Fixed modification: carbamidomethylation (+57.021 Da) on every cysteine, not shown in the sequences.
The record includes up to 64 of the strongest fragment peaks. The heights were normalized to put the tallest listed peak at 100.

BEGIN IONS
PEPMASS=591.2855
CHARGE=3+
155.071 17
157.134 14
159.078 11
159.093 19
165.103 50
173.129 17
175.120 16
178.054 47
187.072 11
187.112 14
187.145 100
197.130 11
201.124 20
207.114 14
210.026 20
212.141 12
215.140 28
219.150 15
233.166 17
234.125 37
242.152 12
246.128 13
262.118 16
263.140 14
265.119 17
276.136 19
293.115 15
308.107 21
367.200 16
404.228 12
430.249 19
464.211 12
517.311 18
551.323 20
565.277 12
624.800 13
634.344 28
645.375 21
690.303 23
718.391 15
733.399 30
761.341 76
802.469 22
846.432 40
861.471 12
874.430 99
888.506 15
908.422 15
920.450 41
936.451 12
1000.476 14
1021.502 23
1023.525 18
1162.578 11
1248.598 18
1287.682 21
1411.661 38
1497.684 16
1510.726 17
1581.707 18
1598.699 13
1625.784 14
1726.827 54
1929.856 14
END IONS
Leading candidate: NFVYSDDEPFKPWK
Chance of being right: 0.90
Modifications: none
Formula: C85H114N18O24
Calculated mass: 1770.8253 Da
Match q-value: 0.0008
Protein match: DNA dC->dU-editing enzyme APOBEC-3D (APOBEC3D, Q96AK3)
Protein positions: 355-368
Taxon: Homo sapiens
Neutral mass: 1770.835 Da
Ion assignments:
430.249 → y_3
802.469 → y_6
1248.598 → y_10
624.800 → y_10^2
1411.661 → y_11
1510.726 → y_12
262.118 → b_2
207.114 → y_3-17^2
234.125 → a_2
159.093 → imm. W

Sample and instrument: The sample comes from Homo sapiens. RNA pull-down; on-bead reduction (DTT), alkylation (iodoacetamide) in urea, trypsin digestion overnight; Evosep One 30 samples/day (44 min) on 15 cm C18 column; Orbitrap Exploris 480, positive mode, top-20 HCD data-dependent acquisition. Proteolytic enzyme: trypsin. Acquisition instrument: Orbitrap Exploris 480. The peak lists were processed by MaxQuant, which moves fragments of known charge to their 1+ m/z.